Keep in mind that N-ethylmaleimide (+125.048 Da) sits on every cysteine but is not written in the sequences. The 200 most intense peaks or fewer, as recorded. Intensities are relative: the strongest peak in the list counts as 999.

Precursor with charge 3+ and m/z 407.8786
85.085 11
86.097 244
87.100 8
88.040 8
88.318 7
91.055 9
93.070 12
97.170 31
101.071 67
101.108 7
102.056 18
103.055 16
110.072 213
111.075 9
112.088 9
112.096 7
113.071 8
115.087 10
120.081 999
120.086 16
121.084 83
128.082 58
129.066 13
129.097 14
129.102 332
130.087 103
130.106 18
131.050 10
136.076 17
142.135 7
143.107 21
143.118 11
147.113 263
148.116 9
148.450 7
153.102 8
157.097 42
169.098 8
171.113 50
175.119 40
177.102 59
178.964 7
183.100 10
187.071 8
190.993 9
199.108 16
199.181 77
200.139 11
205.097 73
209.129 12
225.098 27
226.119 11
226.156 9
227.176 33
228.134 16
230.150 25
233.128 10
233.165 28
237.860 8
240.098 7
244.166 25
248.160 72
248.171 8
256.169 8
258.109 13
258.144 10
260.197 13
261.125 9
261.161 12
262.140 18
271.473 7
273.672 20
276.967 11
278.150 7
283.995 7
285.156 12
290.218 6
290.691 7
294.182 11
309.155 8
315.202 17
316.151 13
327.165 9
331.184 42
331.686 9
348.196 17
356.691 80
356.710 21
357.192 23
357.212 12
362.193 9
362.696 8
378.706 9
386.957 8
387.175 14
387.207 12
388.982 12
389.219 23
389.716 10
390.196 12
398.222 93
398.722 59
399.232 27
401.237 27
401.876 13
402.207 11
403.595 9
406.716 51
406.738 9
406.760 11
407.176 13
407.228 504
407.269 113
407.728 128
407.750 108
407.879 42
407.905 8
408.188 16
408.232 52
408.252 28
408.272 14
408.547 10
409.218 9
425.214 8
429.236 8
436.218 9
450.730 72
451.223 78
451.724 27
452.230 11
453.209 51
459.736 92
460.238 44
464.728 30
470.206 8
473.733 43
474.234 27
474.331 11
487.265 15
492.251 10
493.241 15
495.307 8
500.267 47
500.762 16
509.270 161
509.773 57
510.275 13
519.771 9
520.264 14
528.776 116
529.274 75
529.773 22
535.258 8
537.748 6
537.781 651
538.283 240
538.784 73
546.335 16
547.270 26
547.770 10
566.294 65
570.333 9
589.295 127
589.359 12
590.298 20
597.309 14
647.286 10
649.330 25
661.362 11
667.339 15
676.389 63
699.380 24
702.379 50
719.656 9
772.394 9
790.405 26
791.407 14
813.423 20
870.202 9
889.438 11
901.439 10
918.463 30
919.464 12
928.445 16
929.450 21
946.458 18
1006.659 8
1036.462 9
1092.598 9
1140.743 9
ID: FGVQEDRKDK - very strong
Modifications: none
Formula: C52H84N16O18
Calculated mass: 1220.6149 Da
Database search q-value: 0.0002
Source protein: Cortactin, isoform A (Cortactin, Q9VDF4)
Species: Drosophila melanogaster
Interpreted peaks: y1 = 147.113 | y2 = 262.140 | y4 = 546.335 | y4^2 = 273.672 | y5 = 661.362 | y5^2 = 331.184 | y6 = 790.405 | y7 = 918.463 | y7^2 = 459.736 | y8^2 = 509.270 | y9^2 = 537.781 | b2 = 205.097 | y1-H2O = 129.102 | y1-NH3 = 130.087 | y6-H2O = 772.394 | y7-NH3 = 901.439 | y7-H2O^2 = 450.730 | y7-NH3^2 = 451.223 | y8-H2O^2 = 500.267 | y8-NH3^2 = 500.762 | y9-H2O^2 = 528.776 | a2 = 177.102 | prec-H2O^3 = 401.876 | prec^3 = 407.879 | internal GV = 157.097 | internal VQ-CO = 200.139 | internal VQ = 228.134 | internal QE-H2O = 240.098 | internal QE = 258.109 | internal GVQ = 285.156 | internal EDRK = 529.274 | D immonium = 88.040 | Q immonium = 101.071 | K immonium = 101.108 | E immonium = 102.056 | R-NH3 immonium = 112.088 | F immonium = 120.081 | F immonium 13C = 121.084 | y1-H2O 13C = 130.106 | y1 13C = 148.116 | y5^2 13C = 331.686 | prec-H2O^3 13C = 402.207 | y7-NH3^2 13C = 451.724 | y7^2 13C = 460.238 | y8^2 13C = 509.773 | y8^2 13C2 = 510.275 | y9^2 13C = 538.283 | y9^2 13C2 = 538.784 | y6 13C = 791.407 | y7 13C = 919.464
Further peaks fit a co-eluting peptide: HSDLITK [z=2] - b2 = 225.098 | y2 = 248.160 | b4 = 453.209 | y4 = 474.331 | b5 = 566.294 | y5 = 589.359 | b6 = 667.339 | y6 = 676.389

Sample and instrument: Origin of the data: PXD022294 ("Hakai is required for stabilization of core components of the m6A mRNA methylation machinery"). The sample was sourced from Drosophila melanogaster. Experimental condition: strain: S2R+; material: cells; genotype: control knockdown (lacZ dsRNA). The peptides come from proteins digested with trypsin. Run on Q Exactive Plus, fragmented with HCD.